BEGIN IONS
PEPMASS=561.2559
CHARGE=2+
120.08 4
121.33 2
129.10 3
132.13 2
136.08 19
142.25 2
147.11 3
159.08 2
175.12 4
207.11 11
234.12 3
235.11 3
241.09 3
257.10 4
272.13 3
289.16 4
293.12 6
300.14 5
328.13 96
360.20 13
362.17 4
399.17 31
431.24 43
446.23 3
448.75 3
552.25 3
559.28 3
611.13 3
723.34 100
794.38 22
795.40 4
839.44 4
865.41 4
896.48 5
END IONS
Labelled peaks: 175.12 = y1 +R; 289.16 = y2 +N; 360.20 = y3 +A; 431.24 = y4 +A; 723.34 = y6 +YE; 362.17 = y6^2+; 794.38 = y7 +A; 865.41 = y8 +A; 257.10 = b2 +C(pyrocam)L; 328.13 = b3 +A; 399.17 = b4 +A; 272.13 = y2-NH3; 300.14 = a3; 552.25 = parent-H2O^2+; 207.11 = int(AY-CO); 235.11 = int(AY); 293.12 = int(YE); 136.08 = imm(Y)
Sequence: C(pyrocam)LAAYEAANR - 75%

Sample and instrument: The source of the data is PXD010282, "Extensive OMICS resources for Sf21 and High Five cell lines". Species in the dataset: Spodoptera frugiperda and Trichoplusia ni. Protease: trypsin. Processing: isotope clusters collapsed and converted to charge 1; other peaks left as measured.